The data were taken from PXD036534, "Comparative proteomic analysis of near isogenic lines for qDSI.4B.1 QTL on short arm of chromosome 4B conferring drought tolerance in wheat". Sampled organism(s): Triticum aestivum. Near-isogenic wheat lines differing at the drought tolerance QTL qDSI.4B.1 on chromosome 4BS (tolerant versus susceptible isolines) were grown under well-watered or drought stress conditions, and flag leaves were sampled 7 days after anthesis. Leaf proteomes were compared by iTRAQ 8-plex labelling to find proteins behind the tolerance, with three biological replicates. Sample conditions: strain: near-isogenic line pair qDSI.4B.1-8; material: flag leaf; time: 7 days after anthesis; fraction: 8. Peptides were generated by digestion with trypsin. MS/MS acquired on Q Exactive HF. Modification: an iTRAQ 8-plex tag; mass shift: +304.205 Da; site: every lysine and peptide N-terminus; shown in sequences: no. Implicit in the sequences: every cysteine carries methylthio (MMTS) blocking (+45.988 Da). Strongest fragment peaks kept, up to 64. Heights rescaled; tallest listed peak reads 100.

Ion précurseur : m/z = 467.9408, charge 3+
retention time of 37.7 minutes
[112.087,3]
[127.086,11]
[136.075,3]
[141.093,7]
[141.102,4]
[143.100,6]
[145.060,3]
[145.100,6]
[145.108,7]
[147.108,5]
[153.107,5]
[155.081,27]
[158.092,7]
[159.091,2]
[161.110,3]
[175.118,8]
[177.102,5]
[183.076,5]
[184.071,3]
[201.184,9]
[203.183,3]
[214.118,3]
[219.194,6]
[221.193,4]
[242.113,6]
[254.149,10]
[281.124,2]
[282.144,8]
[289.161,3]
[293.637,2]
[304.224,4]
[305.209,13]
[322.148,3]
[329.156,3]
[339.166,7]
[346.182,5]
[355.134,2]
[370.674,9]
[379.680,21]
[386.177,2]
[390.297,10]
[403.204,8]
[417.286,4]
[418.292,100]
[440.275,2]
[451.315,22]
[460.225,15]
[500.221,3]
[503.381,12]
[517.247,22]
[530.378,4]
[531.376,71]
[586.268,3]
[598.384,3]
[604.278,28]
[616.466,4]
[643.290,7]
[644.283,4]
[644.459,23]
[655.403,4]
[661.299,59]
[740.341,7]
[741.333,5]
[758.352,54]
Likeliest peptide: LILPGSGGGGGGR
Est. probability: 99%
Alternatives: none
PTMs: only the fixed ones
Calculated monoisotopic mass: 1400.8043 Da
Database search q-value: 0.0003
Measured neutral mass: 1400.801 Da
Order taken from the database: none
Assigned peaks:
[112.087,3] "immonium R-NH3"
[127.086,11] "int PG-CO"
[136.075,3] "unassigned"
[141.093,7] "unassigned"
[141.102,4] "unassigned"
[143.100,6] "unassigned"
[145.060,3] "int GS"
[145.100,6] "unassigned"
[145.108,7] "unassigned"
[147.108,5] "unassigned"
[153.107,5] "unassigned"
[155.081,27] "int PG"
[158.092,7] "y1-NH3"
[159.091,2] "unassigned"
[161.110,3] "unassigned"
[175.118,8] "y1"
[177.102,5] "unassigned"
[183.076,5] "unassigned"
[184.071,3] "unassigned"
[201.184,9] "unassigned"
[203.183,3] "unassigned"
[214.118,3] "unassigned"
[219.194,6] "unassigned"
[221.193,4] "unassigned"
[242.113,6] "int PGS"
[254.149,10] "unassigned"
[281.124,2] "unassigned"
[282.144,8] "unassigned"
[289.161,3] "y3"
[293.637,2] "y8-H2O(2+)"
[304.224,4] "unassigned"
[305.209,13] "whole tag"
[322.148,3] "y9-H2O(2+)"
[329.156,3] "y4-NH3"
[339.166,7] "unassigned"
[346.182,5] "y4"
[355.134,2] "unassigned"
[370.674,9] "y10-H2O(2+)"
[379.680,21] "y10(2+)"
[386.177,2] "y5-NH3"
[390.297,10] "a1"
[403.204,8] "y5"
[417.286,4] "unassigned"
[418.292,100] "b1"
[440.275,2] "unassigned"
[451.315,22] "unassigned"
[460.225,15] "y6"
[500.221,3] "y7-NH3"
[503.381,12] "a2"
[517.247,22] "y7"
[530.378,4] "unassigned"
[531.376,71] "b2"
[586.268,3] "y8-H2O"
[598.384,3] "unassigned"
[604.278,28] "y8"
[616.466,4] "a3"
[643.290,7] "y9-H2O"
[644.283,4] "unassigned"
[644.459,23] "b3"
[655.403,4] "unassigned"
[661.299,59] "y9"
[740.341,7] "y10-H2O"
[741.333,5] "y10-NH3"
[758.352,54] "y10"